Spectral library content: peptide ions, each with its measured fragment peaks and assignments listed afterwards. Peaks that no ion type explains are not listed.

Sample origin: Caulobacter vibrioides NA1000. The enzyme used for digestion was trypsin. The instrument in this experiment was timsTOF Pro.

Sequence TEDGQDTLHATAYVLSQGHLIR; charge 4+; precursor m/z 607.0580
269.672 = 12 y4^2+; 336.157 = 17 internal-TAY; 401.284 = 20 y3; 521.321 = 12 y4-NH3; 538.344 = 40 y4; 593.334 = 14 y10^2+
595.365 = 90 y5; 612.264 = 13 b12-NH3^2+; 723.423 = 59 y6; 783.431 = 24 y14^2+; 793.435 = 21 y7-NH3; 810.457 = 100 y7
923.542 = 18 y8; 1022.617 = 11 y9; 1895.025 = 28 y17; 2195.121 = 62 y20
Estimated confidence: firm, 99%

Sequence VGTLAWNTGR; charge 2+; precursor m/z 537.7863
232.140 = 2 y2; 240.135 = 4 b3-H2O; 254.148 = 6 internal-GTL-H2O; 258.144 = 6 b3; 272.158 = 2 internal-GTL; 286.177 = 1 internal-TLA
333.189 = 5 y3; 343.198 = 5 internal-GTLA; 343.232 = 3 a4; 353.219 = 7 b4-H2O; 371.227 = 3 b4; 414.270 = 1 a5
424.255 = 5 b5-H2O; 430.205 = 4 y4-NH3; 442.265 = 5 b5; 447.231 = 26 y4; 459.747 = 1 y8^2+; 610.334 = 3 b6-H2O
633.309 = 74 y5; 687.315 = 4 y6-NH3; 704.346 = 100 y6; 817.431 = 24 y7; 918.477 = 10 y8; 957.491 = 15 y9-H2O
975.498 = 19 y9; 1074.569 = 5 precursor
Estimated confidence: firm, 99%

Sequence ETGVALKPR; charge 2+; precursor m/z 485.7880
242.186 = 2 internal-LK; 255.146 = 6 y2-NH3; 258.143 = 3 internal-TGV; 270.107 = 3 b3-H2O; 272.169 = 13 y2; 288.116 = 4 b3
292.696 = 4 y5^2+; 359.194 = 5 a4; 369.178 = 7 b4-H2O; 383.244 = 5 y3-NH3; 387.185 = 3 b4; 400.266 = 30 y3
421.266 = 7 y8^2+; 440.213 = 6 b5-H2O; 513.350 = 40 y4; 553.294 = 1 b6-H2O; 567.360 = 8 y5-NH3; 571.305 = 1 b6
584.386 = 100 y5; 666.434 = 1 y6-NH3; 683.458 = 16 y6; 723.447 = 3 y7-NH3; 740.478 = 63 y7; 841.525 = 5 y8
970.567 = 13 precursor
Estimated confidence: firm, 99%